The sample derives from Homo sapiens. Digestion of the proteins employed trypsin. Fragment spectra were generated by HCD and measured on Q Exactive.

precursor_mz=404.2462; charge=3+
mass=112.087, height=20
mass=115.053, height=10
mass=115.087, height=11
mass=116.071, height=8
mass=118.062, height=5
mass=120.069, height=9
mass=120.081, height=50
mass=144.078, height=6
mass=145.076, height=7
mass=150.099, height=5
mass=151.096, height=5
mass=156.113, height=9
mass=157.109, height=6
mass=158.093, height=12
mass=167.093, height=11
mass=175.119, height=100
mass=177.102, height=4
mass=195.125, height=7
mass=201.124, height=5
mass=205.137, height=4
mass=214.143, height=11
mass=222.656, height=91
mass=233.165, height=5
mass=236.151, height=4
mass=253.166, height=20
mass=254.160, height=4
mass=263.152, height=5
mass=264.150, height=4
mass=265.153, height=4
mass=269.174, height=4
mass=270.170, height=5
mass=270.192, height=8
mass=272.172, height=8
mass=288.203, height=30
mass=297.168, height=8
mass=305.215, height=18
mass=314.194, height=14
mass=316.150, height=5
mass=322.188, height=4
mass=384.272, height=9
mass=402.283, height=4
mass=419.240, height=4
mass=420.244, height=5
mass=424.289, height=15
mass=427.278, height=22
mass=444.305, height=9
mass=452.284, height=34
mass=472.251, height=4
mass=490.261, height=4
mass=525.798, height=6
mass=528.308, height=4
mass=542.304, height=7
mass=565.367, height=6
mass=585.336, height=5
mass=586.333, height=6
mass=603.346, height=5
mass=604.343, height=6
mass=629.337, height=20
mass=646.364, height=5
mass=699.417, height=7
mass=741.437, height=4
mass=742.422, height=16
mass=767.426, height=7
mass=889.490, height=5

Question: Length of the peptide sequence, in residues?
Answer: Peptide length = 7 residues.

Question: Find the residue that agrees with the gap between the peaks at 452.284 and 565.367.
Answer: The two peaks differ by 113.083; this matches leucine or isoleucine (L/I), residue mass 113.084.

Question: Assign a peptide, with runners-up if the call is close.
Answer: [+304.2071]-FLSDLRR - highly likely, 90%

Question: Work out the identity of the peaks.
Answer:
175.12 y1
222.66 y3²⁺
120.08 imm. F
452.28 b1
427.28 y3-NH3
112.09 imm. R-NH3
629.34 y5-NH3
305.22 tag ion
742.42 y6-NH3
424.29 a1
314.19 y2-NH3
158.09 y1-NH3
214.14 y3-NH3²⁺
444.31 y3
270.19 int(LR)
542.30 y4-NH3
767.43 b4
157.11 y1-H2O
565.37 b2
646.36 y5
316.15 int(LSD)
201.12 int(LS)
741.44 y6-H2O
472.25 int(SDLR)